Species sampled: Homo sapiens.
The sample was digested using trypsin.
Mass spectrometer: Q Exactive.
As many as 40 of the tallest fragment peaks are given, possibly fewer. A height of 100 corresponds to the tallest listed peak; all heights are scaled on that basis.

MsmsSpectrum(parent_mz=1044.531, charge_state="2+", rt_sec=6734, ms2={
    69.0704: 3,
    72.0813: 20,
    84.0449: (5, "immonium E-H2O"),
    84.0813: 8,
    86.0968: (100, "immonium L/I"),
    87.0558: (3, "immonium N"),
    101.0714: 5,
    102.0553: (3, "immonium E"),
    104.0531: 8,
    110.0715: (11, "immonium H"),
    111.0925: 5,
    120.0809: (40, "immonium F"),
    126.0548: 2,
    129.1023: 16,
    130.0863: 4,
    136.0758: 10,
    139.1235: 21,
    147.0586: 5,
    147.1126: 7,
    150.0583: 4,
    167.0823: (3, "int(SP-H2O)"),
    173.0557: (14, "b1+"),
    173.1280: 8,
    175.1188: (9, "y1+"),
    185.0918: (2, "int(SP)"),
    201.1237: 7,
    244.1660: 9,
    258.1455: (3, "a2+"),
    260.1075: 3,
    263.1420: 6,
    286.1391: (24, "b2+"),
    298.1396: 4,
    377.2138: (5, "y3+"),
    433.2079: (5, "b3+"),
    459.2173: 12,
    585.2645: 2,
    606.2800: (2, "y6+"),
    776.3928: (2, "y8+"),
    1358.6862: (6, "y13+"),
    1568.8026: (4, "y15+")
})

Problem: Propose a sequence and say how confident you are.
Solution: (+43.01)-ELFSPLHALNFGIGGDTTR, probability 90%

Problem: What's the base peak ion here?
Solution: m/z 86.0968, ion immonium L/I, the immonium ion of leucine or isoleucine.

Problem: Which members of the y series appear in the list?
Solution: y1, y3, y6, y8, y13 and y15.

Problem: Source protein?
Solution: Platelet-activating factor acetylhydrolase IB subunit alpha2 (PAFAH1B2, P68402), residues 61 to 79.

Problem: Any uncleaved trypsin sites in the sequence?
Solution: None were missed.